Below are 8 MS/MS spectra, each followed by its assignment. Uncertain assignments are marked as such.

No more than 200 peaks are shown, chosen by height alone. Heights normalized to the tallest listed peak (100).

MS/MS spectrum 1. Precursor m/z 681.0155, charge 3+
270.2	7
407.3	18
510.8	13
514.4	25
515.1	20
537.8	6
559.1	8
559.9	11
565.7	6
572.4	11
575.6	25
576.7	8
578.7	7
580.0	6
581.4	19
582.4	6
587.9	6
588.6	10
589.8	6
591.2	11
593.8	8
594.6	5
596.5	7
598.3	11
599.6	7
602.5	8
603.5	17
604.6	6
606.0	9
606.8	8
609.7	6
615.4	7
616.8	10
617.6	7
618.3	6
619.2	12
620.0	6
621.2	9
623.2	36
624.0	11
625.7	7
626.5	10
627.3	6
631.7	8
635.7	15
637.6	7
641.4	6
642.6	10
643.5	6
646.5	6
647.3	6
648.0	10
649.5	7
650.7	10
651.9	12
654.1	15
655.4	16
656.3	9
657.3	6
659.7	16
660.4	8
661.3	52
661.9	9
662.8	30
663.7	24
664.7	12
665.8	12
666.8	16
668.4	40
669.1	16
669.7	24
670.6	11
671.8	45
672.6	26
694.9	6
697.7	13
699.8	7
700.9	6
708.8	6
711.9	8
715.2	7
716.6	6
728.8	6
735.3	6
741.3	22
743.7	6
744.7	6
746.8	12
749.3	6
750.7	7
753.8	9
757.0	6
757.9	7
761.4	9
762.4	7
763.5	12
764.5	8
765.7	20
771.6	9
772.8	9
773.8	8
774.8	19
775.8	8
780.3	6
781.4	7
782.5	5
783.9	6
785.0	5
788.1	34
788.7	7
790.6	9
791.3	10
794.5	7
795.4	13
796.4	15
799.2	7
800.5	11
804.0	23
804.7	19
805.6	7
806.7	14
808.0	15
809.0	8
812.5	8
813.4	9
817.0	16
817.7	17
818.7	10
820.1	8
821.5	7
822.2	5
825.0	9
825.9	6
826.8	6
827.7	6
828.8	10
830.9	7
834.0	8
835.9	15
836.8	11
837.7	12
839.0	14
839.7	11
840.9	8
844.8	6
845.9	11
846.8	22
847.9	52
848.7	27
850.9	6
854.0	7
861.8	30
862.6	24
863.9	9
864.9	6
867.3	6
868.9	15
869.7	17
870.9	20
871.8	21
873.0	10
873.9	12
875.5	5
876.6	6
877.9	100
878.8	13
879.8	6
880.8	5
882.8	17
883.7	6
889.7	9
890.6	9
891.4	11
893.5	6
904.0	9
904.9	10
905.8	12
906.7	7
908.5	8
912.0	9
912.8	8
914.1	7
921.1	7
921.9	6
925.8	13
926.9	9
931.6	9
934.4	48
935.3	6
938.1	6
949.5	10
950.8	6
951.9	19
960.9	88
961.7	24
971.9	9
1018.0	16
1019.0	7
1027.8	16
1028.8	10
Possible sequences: none found
Measured neutral mass: 2040.025 Da

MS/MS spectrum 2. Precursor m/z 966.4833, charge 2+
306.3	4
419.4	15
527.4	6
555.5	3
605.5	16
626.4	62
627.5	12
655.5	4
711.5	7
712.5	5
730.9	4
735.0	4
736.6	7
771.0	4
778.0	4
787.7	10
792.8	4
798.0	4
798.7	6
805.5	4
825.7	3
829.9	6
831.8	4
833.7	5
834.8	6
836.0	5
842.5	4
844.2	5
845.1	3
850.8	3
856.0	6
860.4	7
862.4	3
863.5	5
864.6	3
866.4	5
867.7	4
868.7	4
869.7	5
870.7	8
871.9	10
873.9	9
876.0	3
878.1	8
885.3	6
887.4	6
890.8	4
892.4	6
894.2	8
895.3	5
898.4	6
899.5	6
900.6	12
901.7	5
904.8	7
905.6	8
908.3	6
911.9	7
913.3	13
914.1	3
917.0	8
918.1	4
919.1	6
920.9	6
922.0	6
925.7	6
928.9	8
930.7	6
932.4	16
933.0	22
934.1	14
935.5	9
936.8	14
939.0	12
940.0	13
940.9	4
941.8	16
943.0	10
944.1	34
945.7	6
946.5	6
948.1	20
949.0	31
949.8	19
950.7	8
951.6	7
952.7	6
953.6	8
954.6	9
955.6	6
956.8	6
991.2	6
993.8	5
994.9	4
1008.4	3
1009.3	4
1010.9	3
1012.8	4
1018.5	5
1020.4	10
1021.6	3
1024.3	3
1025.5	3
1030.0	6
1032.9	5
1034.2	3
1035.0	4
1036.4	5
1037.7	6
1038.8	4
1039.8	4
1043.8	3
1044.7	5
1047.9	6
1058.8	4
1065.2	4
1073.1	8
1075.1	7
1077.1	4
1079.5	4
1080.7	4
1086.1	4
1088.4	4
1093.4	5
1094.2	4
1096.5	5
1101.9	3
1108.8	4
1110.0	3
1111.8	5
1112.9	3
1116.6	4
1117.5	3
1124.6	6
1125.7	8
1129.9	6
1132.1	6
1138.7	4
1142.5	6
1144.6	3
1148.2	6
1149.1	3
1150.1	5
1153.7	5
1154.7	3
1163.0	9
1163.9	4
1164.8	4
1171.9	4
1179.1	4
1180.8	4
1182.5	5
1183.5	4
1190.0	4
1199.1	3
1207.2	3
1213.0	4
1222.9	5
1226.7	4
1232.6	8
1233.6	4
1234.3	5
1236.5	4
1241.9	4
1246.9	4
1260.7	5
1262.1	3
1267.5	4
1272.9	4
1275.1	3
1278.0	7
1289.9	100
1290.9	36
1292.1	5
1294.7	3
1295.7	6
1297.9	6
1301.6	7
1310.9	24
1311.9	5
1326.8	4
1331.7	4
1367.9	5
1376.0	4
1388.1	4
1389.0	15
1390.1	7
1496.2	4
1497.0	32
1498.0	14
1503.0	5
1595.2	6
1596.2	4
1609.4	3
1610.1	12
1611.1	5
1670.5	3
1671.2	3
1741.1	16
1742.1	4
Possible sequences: not identified
Measured neutral mass: 1930.952 Da

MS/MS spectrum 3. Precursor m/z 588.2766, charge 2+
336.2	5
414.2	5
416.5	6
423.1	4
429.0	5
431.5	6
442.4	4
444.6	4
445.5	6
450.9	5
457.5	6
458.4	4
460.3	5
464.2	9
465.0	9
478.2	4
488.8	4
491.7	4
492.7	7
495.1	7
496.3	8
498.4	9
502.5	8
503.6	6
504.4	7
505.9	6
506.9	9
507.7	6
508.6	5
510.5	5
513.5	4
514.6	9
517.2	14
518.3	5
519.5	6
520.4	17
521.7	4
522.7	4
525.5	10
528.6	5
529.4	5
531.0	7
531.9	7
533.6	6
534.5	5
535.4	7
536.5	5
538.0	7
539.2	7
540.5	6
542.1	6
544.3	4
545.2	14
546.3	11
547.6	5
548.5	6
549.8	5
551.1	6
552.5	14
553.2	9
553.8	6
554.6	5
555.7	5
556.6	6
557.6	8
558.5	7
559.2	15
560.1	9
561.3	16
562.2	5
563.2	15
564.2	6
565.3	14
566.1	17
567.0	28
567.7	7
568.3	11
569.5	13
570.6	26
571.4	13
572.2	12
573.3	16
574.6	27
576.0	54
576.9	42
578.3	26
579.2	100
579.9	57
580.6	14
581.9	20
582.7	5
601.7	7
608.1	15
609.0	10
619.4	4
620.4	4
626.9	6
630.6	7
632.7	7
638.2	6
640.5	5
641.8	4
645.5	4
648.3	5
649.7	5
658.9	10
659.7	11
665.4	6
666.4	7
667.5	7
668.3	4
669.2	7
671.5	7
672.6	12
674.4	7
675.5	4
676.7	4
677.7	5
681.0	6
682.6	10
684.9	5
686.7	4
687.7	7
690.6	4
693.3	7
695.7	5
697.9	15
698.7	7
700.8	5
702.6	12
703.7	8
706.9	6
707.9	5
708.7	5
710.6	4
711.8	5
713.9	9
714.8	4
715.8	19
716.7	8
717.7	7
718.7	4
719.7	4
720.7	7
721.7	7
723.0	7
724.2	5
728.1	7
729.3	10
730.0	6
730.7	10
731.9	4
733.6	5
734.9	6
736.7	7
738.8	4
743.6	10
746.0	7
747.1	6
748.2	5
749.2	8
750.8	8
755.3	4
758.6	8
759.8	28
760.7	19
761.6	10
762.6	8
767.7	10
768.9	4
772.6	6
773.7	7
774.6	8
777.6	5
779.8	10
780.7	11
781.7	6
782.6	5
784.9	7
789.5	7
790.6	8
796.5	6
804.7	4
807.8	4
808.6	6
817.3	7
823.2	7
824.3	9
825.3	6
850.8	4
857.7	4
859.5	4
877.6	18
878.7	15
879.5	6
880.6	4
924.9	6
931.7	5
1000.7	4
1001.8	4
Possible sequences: unknown
Measured neutral mass: 1174.539 Da

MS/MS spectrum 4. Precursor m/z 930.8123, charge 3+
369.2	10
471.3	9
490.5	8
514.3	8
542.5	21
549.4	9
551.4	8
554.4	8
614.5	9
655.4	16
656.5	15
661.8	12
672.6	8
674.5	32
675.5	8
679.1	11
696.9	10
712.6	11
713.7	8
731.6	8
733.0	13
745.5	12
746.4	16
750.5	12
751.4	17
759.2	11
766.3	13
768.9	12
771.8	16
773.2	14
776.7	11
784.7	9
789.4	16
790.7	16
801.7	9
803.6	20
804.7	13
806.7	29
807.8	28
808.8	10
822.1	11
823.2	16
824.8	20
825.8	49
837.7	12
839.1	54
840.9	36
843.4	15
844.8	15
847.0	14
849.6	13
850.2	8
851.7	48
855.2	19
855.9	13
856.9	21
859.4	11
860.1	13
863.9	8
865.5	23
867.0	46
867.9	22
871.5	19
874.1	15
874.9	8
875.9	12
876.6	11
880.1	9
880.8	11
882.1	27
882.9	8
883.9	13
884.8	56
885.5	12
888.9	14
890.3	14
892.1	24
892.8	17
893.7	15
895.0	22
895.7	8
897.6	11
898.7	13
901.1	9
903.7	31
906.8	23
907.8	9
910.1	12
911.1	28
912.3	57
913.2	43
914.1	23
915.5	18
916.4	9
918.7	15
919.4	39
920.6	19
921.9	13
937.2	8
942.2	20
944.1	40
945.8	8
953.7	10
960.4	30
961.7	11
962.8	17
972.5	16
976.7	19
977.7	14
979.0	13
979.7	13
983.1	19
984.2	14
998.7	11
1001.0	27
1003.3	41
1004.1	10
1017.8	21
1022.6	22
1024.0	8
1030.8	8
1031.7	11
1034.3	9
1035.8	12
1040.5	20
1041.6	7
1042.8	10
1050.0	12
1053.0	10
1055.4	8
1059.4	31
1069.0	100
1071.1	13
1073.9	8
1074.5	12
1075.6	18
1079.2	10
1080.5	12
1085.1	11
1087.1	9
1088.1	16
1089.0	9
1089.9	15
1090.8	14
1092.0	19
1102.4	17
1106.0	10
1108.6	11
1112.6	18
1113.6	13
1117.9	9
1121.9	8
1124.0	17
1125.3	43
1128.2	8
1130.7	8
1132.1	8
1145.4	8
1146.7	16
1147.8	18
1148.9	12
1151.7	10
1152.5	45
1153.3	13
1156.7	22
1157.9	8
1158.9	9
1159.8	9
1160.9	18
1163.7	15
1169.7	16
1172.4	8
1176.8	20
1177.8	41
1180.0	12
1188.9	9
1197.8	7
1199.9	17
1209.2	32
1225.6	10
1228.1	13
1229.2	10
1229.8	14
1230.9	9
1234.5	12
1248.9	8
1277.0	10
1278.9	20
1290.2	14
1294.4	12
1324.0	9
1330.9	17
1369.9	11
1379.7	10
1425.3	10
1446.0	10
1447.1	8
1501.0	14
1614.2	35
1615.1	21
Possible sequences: no confident match
Measured neutral mass: 2789.415 Da

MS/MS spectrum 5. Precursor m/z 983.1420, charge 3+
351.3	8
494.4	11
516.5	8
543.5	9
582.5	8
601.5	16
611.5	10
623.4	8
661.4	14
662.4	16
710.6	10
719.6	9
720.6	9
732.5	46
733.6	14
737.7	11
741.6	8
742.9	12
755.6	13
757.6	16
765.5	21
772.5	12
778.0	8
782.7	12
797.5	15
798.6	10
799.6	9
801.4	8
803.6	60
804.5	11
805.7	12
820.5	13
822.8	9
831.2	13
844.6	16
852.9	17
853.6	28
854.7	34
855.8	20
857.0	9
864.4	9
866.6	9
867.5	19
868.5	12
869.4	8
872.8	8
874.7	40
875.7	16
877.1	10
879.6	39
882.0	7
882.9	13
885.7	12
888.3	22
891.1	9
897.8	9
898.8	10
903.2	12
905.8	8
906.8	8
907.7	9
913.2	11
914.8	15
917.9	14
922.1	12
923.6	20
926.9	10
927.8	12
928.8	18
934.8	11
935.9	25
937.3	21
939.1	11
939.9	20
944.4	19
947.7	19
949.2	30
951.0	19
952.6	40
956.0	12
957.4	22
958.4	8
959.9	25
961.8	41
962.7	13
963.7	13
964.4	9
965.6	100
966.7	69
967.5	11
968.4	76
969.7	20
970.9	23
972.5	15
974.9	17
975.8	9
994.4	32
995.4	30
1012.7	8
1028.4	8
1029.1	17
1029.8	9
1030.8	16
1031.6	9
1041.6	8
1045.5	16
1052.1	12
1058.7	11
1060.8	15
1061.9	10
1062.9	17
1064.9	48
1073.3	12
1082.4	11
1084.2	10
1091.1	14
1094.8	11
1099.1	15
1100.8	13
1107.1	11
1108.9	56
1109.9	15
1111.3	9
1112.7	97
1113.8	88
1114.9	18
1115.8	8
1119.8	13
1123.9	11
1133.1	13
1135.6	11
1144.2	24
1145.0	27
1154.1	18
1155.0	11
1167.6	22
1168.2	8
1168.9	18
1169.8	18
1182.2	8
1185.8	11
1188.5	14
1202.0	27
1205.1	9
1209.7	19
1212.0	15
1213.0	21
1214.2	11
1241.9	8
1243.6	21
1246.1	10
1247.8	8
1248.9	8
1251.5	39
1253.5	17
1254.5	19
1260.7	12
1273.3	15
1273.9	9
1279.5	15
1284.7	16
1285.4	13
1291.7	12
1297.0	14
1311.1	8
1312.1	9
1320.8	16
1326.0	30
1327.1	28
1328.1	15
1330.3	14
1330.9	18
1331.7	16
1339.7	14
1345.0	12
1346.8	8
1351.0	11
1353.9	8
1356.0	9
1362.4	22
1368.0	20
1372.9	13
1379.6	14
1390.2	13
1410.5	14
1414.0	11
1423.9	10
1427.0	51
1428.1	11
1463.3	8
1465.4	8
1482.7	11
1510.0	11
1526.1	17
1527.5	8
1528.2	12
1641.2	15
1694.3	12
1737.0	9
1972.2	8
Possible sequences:
- MESVPESYFGNAVIYSLVSAAAEELDR, strong
Chemical formula: C130H199N31O45S; Monoisotopic mass: 2946.3957 Da; Error: +2.9 ppm; Measured neutral mass: 2946.404 Da
Explained peaks:
* 661.4 = y5
* 732.5 = y6
* 803.6 = y7
* 874.7 = y8
* 961.8 = y9
* 1060.8 = y10
* 1260.7 = y12
* 1423.9 = y13
* 939.9 = y18++
* 1094.8 = y20++
* 1251.5 = y23++
* 923.6 = b8
* 1241.9 = b11
* 844.6 = b15++
* 888.3 = b16++
* 994.4 = b18++
* 1073.3 = b20++
* 1108.9 = b21++
* 1144.2 = b22++
* 1273.3 = b24++
* 516.5 = a5
* 733.6 = y6 M+1
* 804.5 = y7 M+1
* 875.7 = y8 M+1
* 962.7 = y9 M+1
* 1061.9 = y10 M+1

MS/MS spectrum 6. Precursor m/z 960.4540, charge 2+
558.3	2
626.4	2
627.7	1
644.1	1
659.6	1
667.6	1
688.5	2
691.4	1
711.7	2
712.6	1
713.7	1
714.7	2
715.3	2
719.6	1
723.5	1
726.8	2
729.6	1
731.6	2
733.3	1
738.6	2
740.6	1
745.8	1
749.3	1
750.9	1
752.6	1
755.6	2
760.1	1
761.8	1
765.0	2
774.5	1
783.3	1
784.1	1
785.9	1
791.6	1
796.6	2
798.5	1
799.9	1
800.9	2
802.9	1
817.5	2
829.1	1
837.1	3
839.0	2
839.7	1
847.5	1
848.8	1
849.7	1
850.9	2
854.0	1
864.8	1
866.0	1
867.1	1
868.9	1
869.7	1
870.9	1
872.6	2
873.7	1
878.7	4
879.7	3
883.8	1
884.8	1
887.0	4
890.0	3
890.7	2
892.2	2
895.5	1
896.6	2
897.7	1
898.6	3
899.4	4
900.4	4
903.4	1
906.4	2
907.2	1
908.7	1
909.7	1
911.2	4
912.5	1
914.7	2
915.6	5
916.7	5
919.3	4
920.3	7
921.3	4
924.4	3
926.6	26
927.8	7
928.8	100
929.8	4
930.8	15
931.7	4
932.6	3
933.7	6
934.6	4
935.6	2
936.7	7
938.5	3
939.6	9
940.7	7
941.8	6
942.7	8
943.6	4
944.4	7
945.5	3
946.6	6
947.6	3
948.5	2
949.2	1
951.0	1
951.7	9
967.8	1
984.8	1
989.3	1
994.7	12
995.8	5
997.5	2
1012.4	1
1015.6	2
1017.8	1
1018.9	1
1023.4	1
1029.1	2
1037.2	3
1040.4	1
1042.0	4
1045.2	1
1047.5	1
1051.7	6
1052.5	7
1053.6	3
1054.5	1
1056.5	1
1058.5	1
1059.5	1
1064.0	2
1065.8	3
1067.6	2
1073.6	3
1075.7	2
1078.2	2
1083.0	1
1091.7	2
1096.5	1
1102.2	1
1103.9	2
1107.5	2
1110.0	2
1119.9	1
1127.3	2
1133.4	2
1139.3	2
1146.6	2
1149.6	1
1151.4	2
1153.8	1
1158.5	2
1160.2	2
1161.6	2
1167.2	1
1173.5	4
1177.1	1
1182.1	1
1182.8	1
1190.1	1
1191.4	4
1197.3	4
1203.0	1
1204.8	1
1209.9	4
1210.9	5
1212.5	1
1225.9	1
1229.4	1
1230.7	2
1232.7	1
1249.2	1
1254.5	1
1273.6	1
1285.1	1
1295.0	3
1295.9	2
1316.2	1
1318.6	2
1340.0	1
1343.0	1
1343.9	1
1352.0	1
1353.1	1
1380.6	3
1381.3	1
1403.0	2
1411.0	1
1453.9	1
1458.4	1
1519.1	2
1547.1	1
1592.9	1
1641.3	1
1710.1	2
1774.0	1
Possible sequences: no confident match
Measured neutral mass: 1918.893 Da

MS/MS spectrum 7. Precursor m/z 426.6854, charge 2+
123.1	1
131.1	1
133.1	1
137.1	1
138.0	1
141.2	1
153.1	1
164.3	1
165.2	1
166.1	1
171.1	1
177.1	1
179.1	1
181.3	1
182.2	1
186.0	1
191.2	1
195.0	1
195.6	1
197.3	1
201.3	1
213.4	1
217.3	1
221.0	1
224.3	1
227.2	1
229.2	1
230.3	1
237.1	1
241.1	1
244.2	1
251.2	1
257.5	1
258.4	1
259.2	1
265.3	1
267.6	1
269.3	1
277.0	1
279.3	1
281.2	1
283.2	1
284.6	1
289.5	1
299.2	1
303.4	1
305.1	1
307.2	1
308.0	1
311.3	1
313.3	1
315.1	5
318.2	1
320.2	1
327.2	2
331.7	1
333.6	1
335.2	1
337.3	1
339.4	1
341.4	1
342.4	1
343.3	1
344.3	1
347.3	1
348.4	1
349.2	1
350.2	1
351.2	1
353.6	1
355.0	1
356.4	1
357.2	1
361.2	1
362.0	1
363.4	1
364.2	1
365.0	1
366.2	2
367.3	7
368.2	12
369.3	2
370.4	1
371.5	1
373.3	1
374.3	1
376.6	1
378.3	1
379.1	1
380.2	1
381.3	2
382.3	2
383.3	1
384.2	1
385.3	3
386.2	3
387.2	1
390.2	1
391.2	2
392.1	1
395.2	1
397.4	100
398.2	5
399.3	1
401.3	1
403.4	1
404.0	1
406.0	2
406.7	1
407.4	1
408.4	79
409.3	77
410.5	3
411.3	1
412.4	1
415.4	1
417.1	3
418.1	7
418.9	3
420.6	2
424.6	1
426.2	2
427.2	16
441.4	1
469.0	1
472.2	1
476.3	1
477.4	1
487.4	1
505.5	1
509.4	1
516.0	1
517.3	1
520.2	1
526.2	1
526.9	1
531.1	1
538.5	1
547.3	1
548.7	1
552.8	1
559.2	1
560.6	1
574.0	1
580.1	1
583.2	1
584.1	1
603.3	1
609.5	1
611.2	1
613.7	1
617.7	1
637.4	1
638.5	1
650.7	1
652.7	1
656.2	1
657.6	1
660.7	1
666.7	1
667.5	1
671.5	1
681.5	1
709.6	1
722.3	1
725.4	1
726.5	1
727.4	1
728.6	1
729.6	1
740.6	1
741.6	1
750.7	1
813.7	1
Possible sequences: none found
Measured neutral mass: 851.356 Da

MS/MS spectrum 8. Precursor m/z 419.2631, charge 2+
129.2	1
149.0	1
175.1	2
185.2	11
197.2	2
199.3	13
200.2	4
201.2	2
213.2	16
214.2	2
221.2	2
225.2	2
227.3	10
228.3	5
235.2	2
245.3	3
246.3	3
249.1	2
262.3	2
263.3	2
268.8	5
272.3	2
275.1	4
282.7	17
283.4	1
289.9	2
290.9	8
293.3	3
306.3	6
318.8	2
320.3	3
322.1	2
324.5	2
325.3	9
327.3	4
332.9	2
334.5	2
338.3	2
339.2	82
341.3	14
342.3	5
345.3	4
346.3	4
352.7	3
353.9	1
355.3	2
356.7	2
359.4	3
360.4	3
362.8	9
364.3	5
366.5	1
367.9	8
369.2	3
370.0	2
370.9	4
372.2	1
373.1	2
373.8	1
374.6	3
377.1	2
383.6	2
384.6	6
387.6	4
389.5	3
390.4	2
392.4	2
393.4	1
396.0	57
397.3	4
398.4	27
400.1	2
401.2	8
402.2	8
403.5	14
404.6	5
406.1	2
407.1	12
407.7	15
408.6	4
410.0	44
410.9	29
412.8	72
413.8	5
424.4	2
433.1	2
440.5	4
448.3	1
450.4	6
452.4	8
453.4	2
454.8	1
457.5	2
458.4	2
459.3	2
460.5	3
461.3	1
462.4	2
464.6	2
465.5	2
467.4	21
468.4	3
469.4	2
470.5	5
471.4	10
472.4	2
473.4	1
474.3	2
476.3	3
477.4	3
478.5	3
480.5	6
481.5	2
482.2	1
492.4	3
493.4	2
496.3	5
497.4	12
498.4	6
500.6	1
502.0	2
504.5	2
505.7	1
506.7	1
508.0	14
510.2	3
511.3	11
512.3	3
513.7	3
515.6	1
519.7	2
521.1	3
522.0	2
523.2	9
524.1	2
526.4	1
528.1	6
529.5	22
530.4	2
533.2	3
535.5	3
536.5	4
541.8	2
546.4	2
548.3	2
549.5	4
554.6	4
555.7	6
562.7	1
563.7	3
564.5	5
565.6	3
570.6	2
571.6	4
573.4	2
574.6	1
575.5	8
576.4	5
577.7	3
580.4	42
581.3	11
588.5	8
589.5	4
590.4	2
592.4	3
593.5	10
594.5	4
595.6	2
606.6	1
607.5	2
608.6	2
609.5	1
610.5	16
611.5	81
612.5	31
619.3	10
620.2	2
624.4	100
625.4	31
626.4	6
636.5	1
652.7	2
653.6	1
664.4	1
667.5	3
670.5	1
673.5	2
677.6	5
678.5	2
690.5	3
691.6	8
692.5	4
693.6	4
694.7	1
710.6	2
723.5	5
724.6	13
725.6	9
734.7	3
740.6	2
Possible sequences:
- LNVAVPPK, strong
Chemical formula: C39H68N10O10; Monoisotopic mass: 836.5120 Da; Error: -0.4 ppm; Measured neutral mass: 836.512 Da
Explained peaks:
* 341.3 = y3
* 511.3 = y5
* 610.5 = y6
* 724.6 = y7
* 362.8 = y7++
* 327.3 = b3
* 398.4 = b4
* 497.4 = b5
* 691.6 = b7
* 593.5 = y6-NH3
* 410.0 = p-H2O++
* 512.3 = y5 M+1
* 692.5 = b7 M+1

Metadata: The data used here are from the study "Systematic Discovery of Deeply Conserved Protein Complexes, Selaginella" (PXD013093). Sample source (organism): Selaginella moellendorffii. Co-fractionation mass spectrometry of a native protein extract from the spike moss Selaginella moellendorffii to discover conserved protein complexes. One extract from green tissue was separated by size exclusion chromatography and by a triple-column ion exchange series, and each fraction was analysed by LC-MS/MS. The peptides come from proteins digested with trypsin. Acquisition instrument: Orbitrap Fusion Lumos. MS2 resolution: low (0.5 m/z tolerance).